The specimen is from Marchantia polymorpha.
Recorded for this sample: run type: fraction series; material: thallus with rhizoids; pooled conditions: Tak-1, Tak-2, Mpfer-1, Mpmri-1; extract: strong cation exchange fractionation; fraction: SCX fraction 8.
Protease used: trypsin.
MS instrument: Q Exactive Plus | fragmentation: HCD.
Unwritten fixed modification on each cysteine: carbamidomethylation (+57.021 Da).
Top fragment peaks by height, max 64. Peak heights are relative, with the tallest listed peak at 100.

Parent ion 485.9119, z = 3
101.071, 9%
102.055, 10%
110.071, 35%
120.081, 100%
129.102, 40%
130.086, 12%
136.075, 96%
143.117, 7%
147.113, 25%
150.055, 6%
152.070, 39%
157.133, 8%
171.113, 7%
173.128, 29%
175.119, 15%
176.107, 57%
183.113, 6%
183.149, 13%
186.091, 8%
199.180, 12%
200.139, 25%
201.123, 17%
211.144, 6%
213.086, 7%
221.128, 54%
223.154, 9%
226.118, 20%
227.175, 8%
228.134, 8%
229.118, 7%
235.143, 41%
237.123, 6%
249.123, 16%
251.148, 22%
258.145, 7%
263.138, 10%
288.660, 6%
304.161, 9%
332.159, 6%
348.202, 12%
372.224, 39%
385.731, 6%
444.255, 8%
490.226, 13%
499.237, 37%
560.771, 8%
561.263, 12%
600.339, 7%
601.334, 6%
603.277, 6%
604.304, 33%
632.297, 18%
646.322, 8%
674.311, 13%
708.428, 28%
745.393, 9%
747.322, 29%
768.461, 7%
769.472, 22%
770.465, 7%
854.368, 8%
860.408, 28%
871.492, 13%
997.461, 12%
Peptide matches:
- FTPLHLDAAADRE (0.99)
Modifications: none
Bonds covered: 8 of 12
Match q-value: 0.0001
Neutral mass: 1454.714 Da
Residues the ladder does not order: F1-T2, P3-L4, A10-D11, R12-E13
Marked peaks: 304.161 [y2]; 490.226 [y4]; 561.263 [y5]; 632.297 [y6]; 747.322 [y7]; 860.408 [y8]; 997.461 [y9]; 499.237 [y9++]; 604.304 [y11++]; 249.123 [b2]; 646.322 [b12-NH3++]; 221.128 [a2]; 348.202 [internal PLH]; 102.055 [imm(E)]; 110.071 [imm(H)]; 120.081 [imm(F)]